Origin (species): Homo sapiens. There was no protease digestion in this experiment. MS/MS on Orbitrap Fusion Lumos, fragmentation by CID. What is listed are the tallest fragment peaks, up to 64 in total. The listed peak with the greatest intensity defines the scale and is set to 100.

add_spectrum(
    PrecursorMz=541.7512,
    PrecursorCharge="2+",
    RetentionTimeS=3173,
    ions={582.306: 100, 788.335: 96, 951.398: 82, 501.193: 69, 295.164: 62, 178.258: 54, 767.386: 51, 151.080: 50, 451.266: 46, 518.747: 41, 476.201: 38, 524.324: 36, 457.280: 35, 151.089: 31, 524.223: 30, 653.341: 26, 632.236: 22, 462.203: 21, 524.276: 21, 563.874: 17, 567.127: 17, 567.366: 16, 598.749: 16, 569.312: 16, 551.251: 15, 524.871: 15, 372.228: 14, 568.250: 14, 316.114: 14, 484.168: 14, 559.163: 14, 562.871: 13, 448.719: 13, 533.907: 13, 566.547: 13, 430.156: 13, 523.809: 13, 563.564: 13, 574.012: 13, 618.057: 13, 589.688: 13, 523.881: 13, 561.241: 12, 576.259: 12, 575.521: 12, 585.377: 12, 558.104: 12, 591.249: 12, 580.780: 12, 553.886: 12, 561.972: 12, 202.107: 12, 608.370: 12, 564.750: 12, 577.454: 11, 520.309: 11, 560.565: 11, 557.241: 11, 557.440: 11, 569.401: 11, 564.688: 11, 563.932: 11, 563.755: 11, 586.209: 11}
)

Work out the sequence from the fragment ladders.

The 2+ precursor at m/z 541.7512 corresponds to a neutral mass of 1081.488 Da.

Start at 19.018 (water plus a proton) and follow the y series from the C-terminus:
y2 295.164: +276.146 = possibly L/I + Y
y3 451.266: +156.102 = R
y4 582.306: +131.040 = M
y5 653.341: +71.035 = A
y6 767.386: +114.045 = N
Difference between MH+ and the last y ion: 315.11 = possibly E + W

b series, N-terminal end first, starting from the mass of a proton (1.007):
b? 316.114: +315.107 = possibly E + W
b? 430.156: +114.042 = N
b? 501.193: +71.037 = A
b? 632.236: +131.043 = M
b? 788.335: +156.099 = R
b? 951.398: +163.063 = Y
Mass difference, last b ion to MH+ minus H2O: 113.09 = L/I

These steps get as far as [315.107 Da]NAMRYL, leaving the gaps open. I and L are not distinguished.

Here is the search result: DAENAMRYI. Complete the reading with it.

The gap of 315.107 is DAE, calculated 315.107.
Peptide mass: 1081.486 Da (calculated).

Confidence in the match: 99%
Peaks accounted for: y2 at 295.16, y3 at 451.27, y4 at 582.31, y5 at 653.34, y6 at 767.39, y7++ at 448.72, b3 at 316.11, b4 at 430.16, b5 at 501.19, b6 at 632.24, b7 at 788.34, b8 at 951.40, b8++ at 476.20, b5-NH3 at 484.17